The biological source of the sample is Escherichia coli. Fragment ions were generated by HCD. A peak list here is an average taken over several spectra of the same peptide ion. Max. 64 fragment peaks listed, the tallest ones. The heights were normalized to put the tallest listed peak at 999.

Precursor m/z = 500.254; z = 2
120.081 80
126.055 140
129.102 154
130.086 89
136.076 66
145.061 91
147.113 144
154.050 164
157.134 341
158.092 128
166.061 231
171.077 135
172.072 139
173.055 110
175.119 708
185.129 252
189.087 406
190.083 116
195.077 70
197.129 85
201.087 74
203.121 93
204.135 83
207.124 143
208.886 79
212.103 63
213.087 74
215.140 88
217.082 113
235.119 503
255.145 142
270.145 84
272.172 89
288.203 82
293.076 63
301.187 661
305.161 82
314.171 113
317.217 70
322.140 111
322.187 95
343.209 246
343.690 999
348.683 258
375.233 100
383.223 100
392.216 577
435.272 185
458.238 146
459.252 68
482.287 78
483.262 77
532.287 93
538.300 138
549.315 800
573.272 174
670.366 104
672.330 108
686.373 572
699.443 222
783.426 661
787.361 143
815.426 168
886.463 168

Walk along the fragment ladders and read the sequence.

Neutral precursor mass: 998.493 Da, from m/z 500.254 at charge 2+.

In the y series, reading runs from the C-terminus and begins at water plus a proton (19.018):
y1 175.119: +156.101 = R
y2 322.187: +147.068 = F
y3 435.272: +113.085 = L/I
y4 549.315: +114.043 = N
y5 686.373: +137.058 = H
y6 783.426: +97.053 = P
Mass difference, last y ion to MH+: 216.07 = a gap that fits C + L/I, or D + T, or E + S (order open)

So far the sequence reads <216.07>PHNLFR, with masses in place of the unread parts. L is written for L/I.

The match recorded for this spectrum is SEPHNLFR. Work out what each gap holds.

216.07: SE, 216.075 by calculation
Calculated mass 998.493 Da; observed 998.493 Da.

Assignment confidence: 0.99
Marked peaks: 175.119: y1, 322.187: y2, 435.272: y3, 549.315: y4, 686.373: y5, 343.690: y5²⁺, 783.426: y6, 392.216: y6²⁺, 217.082: b2, 158.092: y1-NH3, 305.161: y2-NH3, 532.287: y4-NH3, 189.087: a2, 207.124: PH-CO internal, 235.119: PH internal, 120.081: immonium F